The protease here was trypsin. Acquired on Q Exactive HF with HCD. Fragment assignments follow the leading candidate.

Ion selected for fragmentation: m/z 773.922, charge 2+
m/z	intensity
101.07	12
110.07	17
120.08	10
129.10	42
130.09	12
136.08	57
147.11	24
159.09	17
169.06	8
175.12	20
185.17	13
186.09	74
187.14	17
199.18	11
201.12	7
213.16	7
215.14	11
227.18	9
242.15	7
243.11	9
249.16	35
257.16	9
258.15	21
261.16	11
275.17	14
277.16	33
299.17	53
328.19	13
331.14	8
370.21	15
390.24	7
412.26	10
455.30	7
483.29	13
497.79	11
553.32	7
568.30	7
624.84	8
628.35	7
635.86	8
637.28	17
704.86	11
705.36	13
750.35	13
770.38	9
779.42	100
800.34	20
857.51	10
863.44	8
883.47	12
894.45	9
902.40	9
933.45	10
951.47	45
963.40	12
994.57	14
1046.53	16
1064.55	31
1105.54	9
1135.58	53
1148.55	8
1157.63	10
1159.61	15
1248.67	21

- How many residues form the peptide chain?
  14 amino acid residues.

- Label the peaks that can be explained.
  175.12 y1 +R | 553.32 y4 +HQL | 779.42 y6 +PE | 894.45 y7 +D | 951.47 y8 +G | 1064.55 y9 +L | 1135.58 y10 +A | 568.30 y10^2+ | 1248.67 y11 +I | 624.84 y11^2+ | 186.09 b2 +GQ | 299.17 b3 +I | 412.26 b4 +I | 483.29 b5 +A | 933.45 y8-H2O | 1046.53 y9-H2O | 169.06 b2-NH3 | 455.30 a5 | 199.18 internal II-CO | 227.18 internal II | 242.15 internal QI | 101.07 immonium Q | 110.07 immonium H

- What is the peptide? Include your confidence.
  - GQIIALGDPEHQLR (confidence 0.99)
Looks chimeric with: YIIYHNEILIQK, charge 2, m/z 773.94; its peaks: 147.11 y1 | 275.17 y2 | 277.16 b2 | 390.24 b3 | 857.51 y7 | 994.57 y8 | 1157.63 y9 | 1159.61 b9